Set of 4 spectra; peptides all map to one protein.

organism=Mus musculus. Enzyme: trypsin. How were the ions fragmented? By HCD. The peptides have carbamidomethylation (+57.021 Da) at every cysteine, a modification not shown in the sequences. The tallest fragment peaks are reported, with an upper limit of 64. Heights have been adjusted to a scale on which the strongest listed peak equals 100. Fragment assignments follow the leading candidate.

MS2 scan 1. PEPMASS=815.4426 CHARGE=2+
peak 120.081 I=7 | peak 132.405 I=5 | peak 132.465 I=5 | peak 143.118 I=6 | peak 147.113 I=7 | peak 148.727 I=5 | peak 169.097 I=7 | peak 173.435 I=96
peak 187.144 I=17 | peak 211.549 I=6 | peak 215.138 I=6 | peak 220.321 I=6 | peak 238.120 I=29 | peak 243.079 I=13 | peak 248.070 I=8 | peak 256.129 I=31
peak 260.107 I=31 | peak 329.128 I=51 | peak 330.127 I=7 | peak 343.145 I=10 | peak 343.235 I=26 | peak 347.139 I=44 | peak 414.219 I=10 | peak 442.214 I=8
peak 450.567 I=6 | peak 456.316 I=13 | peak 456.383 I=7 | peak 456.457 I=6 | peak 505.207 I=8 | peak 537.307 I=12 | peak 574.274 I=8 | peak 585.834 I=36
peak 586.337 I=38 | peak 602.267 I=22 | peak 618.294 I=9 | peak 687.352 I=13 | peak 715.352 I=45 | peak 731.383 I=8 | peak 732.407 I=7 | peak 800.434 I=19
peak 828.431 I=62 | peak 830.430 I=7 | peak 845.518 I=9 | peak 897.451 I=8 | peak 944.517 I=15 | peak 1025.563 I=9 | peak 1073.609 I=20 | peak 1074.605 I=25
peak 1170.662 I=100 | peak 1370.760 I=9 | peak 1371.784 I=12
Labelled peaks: 120.081 F immonium, 147.113 y1, 260.107 b2, 329.128 b3-H2O, 343.235 y3, 347.139 b3, 442.214 b4-H2O, 456.316 y4, 537.307 y9++, 585.834 y10++, 586.337 y10++ isotope, 602.267 int. PPMFE, 618.294 int. PMFEI, 715.352 int. PPMFEI, 731.383 int. PMFEIL, 845.518 y7, 1073.609 y9, 1074.605 y9 isotope, 1170.662 y10
Best match: VCSLPPMFEILPVK [secure]

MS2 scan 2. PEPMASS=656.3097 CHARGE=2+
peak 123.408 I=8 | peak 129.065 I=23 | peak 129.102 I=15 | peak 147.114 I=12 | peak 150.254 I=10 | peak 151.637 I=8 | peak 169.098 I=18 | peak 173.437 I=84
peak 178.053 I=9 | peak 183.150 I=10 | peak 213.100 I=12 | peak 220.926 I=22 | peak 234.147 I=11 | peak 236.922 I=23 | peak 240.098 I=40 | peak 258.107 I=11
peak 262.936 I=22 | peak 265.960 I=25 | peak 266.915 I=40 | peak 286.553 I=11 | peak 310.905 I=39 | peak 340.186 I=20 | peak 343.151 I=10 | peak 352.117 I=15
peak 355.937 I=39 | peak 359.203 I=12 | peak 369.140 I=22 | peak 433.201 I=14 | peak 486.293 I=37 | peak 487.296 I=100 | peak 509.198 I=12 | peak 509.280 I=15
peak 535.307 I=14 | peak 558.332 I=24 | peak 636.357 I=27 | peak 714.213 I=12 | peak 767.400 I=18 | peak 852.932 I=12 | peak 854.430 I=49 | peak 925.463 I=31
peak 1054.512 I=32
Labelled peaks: 129.102 y1-H2O, 147.114 y1, 234.147 y2, 240.098 b2-H2O, 258.107 b2, 369.140 b3-H2O, 535.307 y5, 636.357 y6, 767.400 y7, 854.430 y8, 925.463 y9, 1054.512 y10
Best match: EQEASMTSLTSK [secure]

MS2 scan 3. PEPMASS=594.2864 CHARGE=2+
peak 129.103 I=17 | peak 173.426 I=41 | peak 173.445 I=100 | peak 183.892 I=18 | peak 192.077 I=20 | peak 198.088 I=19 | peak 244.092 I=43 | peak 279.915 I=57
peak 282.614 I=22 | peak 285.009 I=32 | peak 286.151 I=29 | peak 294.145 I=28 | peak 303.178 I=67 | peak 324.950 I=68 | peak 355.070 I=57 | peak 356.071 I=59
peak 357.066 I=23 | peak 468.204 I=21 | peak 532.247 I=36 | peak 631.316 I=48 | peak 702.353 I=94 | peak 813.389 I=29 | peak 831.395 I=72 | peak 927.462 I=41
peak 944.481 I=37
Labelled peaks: 244.092 b2, 286.151 y2-NH3, 303.178 y2, 468.204 b4-H2O, 532.247 y4, 631.316 y5, 702.353 y6, 813.389 y7-H2O, 831.395 y7, 927.462 y8-NH3, 944.481 y8
Best match: ENLEAVNDQR [secure]

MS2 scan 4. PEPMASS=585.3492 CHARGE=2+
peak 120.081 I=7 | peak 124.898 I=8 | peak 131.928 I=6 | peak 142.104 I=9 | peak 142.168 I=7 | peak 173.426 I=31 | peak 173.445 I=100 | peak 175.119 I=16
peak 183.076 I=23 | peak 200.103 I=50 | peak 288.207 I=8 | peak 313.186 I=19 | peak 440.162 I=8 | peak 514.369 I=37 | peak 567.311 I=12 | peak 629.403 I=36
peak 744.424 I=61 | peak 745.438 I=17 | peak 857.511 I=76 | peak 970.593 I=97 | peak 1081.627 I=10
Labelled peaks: 175.119 y1, 183.076 b2-NH3, 200.103 b2, 288.207 y2, 313.186 b3, 514.369 y4, 629.403 y5, 744.424 y6, 857.511 y7, 970.593 y8, 1081.627 y9-NH3
Best match: AQLLDDILIR [secure]

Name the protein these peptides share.
X-ray radiation resistance-associated protein 1 (Xrra1, Q3U3V8).

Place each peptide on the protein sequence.
EQEASMTSLTSK (215-226), VCSLPPMFEILPVK (345-358), ENLEAVNDQR (573-582), AQLLDDILIR (679-688).

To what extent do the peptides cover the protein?
They account for 46 of the protein's 786 residues (6%).